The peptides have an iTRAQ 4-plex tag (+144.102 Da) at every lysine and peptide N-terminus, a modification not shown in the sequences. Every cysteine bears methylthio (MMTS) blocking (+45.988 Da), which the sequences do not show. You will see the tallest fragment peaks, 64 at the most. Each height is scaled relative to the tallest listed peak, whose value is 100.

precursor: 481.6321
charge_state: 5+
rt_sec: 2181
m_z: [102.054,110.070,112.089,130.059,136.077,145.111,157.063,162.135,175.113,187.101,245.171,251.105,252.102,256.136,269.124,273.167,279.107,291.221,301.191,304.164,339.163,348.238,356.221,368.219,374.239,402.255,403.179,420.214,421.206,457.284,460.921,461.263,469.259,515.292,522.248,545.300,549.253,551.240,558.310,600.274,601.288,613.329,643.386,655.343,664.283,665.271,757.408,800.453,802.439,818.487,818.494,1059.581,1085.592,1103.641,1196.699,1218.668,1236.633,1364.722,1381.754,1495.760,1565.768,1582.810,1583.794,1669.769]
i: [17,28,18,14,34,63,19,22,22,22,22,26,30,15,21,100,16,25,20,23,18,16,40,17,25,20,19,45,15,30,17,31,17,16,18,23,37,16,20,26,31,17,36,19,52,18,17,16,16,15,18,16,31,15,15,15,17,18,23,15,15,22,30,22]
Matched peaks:
304.164  y2
545.300  y4
368.219  y7^3
460.921  y9^3
1495.760  y10
1582.810  y11
273.167  b1
420.214  b2
549.253  b3
664.283  b4
1565.768  y11-NH3
403.179  b2-NH3
245.171  a1
112.089  R-NH3 immonium
136.077  Y immonium
145.111  tag ion
Call: QM[Oxidation]EDASSDYDREKLQER
Confidence: 99%
Competing matches: none in contention
Elemental formula: C92[13C]6H158N28[15N]2O38S | Calculated mass: 2403.1216 Da | Mass error: +1.0 ppm | Explained intensity: 34% | Bonds covered: 10 of 16 | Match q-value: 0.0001 | From protein: Chaperonin GroEL (groEL, B5EN19) | Position in protein: 352-368 | Neutral mass: 2403.124 Da | Order not fixed by the main ion series: A5-S6, Y9-D10, R11-K13, L14-Q15, E16-R17

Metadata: Sample origin: Acidithiobacillus ferrooxidans ATCC 53993. Sample conditions: strain: ATCC 53993; material: cells; itraq mix: control (114), adapted to 100 mM CdSO4 (115), 60 min shock in 75 mM CdSO4 (116). Peptides were produced with trypsin as the protease. Measured on TripleTOF 5600.